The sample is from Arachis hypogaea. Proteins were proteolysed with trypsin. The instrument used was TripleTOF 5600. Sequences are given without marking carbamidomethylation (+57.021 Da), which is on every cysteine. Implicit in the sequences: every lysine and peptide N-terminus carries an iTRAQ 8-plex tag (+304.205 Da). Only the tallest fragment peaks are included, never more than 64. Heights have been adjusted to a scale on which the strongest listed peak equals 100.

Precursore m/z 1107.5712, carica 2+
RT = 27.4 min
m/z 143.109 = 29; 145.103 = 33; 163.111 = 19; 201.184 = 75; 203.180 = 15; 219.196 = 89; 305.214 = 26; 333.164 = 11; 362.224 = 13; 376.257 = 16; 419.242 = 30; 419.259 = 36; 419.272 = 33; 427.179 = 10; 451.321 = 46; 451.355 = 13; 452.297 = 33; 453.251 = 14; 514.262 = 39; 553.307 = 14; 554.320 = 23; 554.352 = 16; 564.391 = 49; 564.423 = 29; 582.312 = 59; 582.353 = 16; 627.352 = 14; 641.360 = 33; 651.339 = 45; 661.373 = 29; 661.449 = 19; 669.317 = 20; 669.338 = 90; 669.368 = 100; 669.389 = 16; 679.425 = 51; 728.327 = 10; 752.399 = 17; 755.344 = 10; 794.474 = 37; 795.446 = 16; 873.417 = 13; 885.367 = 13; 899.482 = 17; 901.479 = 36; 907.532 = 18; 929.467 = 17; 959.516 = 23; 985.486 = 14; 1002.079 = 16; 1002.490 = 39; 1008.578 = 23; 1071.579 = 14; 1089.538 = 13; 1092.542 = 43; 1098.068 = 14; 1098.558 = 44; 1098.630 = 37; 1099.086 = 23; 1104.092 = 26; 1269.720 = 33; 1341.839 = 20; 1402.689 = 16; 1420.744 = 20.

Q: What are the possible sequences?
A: NYSPYYNTIDDLK (near certain, 99%)

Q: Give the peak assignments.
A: 451.321 (y1); 564.391 (y2); 679.425 (y3); 794.474 (y4); 907.532 (y5); 1008.578 (y6); 419.259 (b1); 582.312 (b2); 669.338 (b3); 929.467 (b5); 1092.542 (b6); 1420.744 (b9); 553.307 (y7-NH3^2+); 651.339 (b3-H2O); 1402.689 (b9-H2O); 554.320 (a2); 641.360 (a3); 901.479 (a5); 1098.558 (parent-H2O^2+); 1099.086 (parent-NH3^2+); 305.214 (cleaved tag)

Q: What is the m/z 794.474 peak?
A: For m/z 794.474, the assignment is y4: the last 4 residues (DDLK), charge 1+.

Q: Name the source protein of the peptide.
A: Keratin, type I cytoskeletal 9 (KRT9, P35527, Homo sapiens), residues 200 to 212.

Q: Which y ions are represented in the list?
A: y1, y2, y3, y4, y5 and y6.

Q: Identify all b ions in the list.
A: b1, b2, b3, b5, b6 and b9.